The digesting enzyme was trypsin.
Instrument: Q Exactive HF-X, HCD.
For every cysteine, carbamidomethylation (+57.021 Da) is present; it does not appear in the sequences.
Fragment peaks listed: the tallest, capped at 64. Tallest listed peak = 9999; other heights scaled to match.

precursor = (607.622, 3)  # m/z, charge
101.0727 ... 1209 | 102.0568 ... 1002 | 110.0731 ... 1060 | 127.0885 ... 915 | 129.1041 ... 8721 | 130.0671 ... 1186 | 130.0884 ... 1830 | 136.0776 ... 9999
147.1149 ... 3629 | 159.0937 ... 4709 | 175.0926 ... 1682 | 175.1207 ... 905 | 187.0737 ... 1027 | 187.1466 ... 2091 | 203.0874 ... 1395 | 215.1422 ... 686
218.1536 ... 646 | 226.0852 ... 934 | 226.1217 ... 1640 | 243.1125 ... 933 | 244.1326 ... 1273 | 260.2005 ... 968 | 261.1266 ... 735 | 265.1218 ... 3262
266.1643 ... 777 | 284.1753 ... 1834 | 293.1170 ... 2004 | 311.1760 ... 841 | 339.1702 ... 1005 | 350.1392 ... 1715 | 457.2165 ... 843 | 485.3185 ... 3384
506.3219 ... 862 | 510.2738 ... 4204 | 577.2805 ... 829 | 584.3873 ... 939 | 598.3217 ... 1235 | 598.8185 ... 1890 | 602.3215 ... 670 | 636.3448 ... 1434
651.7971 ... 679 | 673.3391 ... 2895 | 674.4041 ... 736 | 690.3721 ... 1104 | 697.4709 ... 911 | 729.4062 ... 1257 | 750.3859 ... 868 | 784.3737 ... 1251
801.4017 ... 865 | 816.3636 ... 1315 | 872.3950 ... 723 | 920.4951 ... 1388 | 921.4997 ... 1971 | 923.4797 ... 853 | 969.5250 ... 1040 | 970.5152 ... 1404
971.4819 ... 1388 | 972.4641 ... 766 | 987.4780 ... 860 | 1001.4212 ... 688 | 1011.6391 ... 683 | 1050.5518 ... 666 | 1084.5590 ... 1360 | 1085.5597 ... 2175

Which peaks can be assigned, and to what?
mz,ion
147.1149,y1
284.1753,y2
510.2738,y4
673.3391,y5
801.4017,y6
987.4780,y7
651.7971,y10^2+
243.1125,b2
129.1041,y1-18
130.0884,y1-17
266.1643,y2-18
784.3737,y6-17
226.0852,b2-17
339.1702,b3-17
816.3636,b7-18
101.0727,a1
350.1392,internal YGE
102.0568,Imm-E
110.0731,Imm-H
136.0776,Imm-Y
159.0937,Imm-W

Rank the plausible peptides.
  QNLYGEEWQYPEHK | very strong, 99%
Looks chimeric with: AMADKLVPQIK (2+), giving b2 203.0874, y2 260.2005, y5 584.3873, y6 697.4709, b7 729.4062, y9 1011.6391